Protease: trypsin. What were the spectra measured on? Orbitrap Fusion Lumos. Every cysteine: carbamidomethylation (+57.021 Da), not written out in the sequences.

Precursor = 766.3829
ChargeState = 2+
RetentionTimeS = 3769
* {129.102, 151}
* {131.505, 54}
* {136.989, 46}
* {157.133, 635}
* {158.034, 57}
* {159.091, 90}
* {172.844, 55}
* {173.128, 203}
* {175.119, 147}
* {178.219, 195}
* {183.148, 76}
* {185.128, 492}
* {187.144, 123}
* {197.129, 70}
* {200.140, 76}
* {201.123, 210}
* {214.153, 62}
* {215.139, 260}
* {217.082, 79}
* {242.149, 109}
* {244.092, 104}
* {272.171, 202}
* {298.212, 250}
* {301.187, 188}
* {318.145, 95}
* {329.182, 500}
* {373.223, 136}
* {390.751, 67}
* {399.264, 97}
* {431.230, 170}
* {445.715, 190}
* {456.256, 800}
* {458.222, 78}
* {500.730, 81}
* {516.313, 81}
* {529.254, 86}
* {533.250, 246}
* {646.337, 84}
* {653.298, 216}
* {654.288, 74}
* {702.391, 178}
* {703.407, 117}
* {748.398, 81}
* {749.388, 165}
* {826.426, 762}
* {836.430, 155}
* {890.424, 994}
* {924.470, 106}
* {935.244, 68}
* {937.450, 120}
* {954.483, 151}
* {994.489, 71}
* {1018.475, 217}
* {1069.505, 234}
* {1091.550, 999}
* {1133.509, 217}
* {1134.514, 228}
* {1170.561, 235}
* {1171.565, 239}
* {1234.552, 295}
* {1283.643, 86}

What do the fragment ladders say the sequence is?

The precursor m/z of 766.3829 at charge 2+ translates to a neutral mass of 1530.751 Da.

In the y series, reading runs from the C-terminus and begins at water plus a proton (19.018):
y1 175.119: +156.101 = R
y2 272.171: +97.052 = P
y3 373.223: +101.052 = T
y4 533.250: +160.027 = C(+57.02)
y5 646.337: +113.087 = L/I
y7 890.424: +244.087 = a gap (could be D + E, or M(+15.99) + P, in either order)
y8 1018.475: +128.051 = Q
y9 1133.509: +115.034 = D
y10 1234.552: +101.043 = T
The gap from the last y ion to the whole peptide (MH+) is 297.21, which corresponds to a stretch that the mass alone does not identify

b ions: N-terminus first, starting mass one proton (1.007):
b2 185.128: +184.121 = a gap (could be A + L/I, in either order)
b3 298.212: +113.084 = L/I
b4 399.264: +101.052 = T

From these steps alone: [184.121]LTDQ[244.087]LCTPR. Read L as L or I.

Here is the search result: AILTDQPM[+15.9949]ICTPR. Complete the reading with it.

184.121: AI, 184.121 by calculation
244.087: PM[+15.9949], 244.088 by calculation
Its calculated mass is 1530.753 Da, and the precursor gives 1530.751.

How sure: high
Interpreted peaks: [(175.119, "y1"), (272.171, "y2"), (373.223, "y3"), (533.250, "y4"), (646.337, "y5"), (890.424, "y7"), (445.715, "y7++"), (1018.475, "y8"), (1133.509, "y9"), (1234.552, "y10"), (185.128, "b2"), (298.212, "b3"), (399.264, "b4"), (826.426, "y7-CH4SO"), (954.483, "y8-CH4SO"), (500.730, "y8-H2O++"), (1069.505, "y9-CH4SO"), (1170.561, "y10-CH4SO"), (1283.643, "y11-CH4SO"), (157.133, "a2"), (458.222, "int LTDQ"), (1134.514, "y9 M+1"), (1171.565, "y10-CH4SO M+1")]